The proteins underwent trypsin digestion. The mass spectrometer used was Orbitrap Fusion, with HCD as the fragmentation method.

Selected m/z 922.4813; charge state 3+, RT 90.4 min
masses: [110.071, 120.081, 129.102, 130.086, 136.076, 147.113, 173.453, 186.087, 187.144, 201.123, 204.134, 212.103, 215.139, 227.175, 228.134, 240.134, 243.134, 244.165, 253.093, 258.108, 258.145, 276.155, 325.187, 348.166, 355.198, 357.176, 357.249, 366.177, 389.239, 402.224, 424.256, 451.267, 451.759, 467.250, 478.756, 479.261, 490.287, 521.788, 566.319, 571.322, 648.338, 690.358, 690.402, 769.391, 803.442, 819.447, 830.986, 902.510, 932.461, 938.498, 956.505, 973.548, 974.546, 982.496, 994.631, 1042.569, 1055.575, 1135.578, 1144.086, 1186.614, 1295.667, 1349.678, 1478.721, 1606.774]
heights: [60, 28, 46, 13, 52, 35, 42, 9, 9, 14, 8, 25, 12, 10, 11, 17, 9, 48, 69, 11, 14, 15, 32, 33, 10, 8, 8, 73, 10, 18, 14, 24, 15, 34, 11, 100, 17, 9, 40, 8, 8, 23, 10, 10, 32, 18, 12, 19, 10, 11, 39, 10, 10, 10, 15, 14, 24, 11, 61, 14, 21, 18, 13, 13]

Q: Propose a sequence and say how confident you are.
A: HDLLPNLVASVQEYMVHESITLEK (99%)

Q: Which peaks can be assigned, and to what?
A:
  479.261 b4
  366.177 b3
  253.093 b2
  1144.086 y20++
  110.071 H immonium
  136.076 Y immonium
  129.102 y1-H2O
  956.505 y8
  147.113 y1
  348.166 b3-H2O
  803.442 b7
  325.187 int(LPN)
  212.103 int(PN)
  451.267 a4
  1055.575 y9
  690.358 b6
  902.510 b8
  819.447 y7
  402.224 b7++
  1349.678 y11
  490.287 y4
  240.134 b4++
  276.155 y2
  451.759 b8++
  1186.614 y10
  1042.569 b10-H2O
  258.145 y2-H2O
  201.123 int(SI)
  424.256 int(PNLV)
  1606.774 y13
  130.086 y1-NH3
  1478.721 y12
  215.139 int(IT)
  228.134 int(NL)
  478.756 y8++
  258.108 int(QE)
  938.498 y8-H2O
  1135.578 y20-NH3++
  690.402 y6
  974.546 b9 iso1
  389.239 y3
  973.548 b9
  932.461 y16++
  227.175 int(LL)
  187.144 int(IT-CO)
  243.134 int(LE)
  521.788 b10-H2O++
  571.322 b11-H2O++
  357.176 int(VQE)

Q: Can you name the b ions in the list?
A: b2, b3, b4, b6, b7, b8 and b9.

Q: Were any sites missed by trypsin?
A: The peptide contains none.

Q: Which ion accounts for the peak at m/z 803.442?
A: Ion: b7. m/z: 803.442. Corresponds to the first 7 residues (HDLLPNL), charge 1+.